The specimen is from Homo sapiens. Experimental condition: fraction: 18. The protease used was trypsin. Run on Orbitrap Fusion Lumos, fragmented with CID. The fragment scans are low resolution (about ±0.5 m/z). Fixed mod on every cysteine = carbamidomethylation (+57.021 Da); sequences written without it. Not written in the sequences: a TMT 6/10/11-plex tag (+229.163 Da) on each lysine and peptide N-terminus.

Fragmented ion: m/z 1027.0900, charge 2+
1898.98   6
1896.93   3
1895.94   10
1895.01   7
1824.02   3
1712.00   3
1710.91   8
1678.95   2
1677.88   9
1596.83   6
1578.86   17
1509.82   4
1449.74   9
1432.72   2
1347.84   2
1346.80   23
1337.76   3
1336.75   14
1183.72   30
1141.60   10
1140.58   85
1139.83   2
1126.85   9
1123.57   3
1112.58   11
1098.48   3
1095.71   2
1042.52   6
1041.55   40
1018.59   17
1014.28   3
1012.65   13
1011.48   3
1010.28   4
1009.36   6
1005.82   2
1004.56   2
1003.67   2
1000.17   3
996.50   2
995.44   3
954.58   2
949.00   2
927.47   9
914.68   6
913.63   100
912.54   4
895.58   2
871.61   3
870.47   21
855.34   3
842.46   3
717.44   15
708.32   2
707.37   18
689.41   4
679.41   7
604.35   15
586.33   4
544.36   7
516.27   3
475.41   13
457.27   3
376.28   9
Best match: LNSYYGNVPVIEVK
Confidence in the match: 0.99
Theoretical neutral mass: 2052.1661 Da; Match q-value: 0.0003; Taxon: Homo sapiens
Peak annotations:
376.28 y1
475.41 y2
604.35 y3
717.44 y4
913.63 y6
1012.65 y7
1126.85 y8
1183.72 y9
1346.80 y10
1509.82 y11
1596.83 y12
1710.91 y13
457.27 b2
544.36 b3
707.37 b4
870.47 b5
927.47 b6
1041.55 b7
1140.58 b8
1336.75 b10
1449.74 b11
1578.86 b12
1677.88 b13
586.33 y3-H2O
895.58 y6-H2O
689.41 b4-H2O
1123.57 b8-NH3
1432.72 b11-NH3
516.27 a3
679.41 a4
842.46 a5
1112.58 a8
708.32 b4 13C
871.61 b5 13C
914.68 y6 13C
1042.52 b7 13C
1141.60 b8 13C
1337.76 b10 13C
1347.84 y10 13C
1678.95 b13 13C
1712.00 y13 13C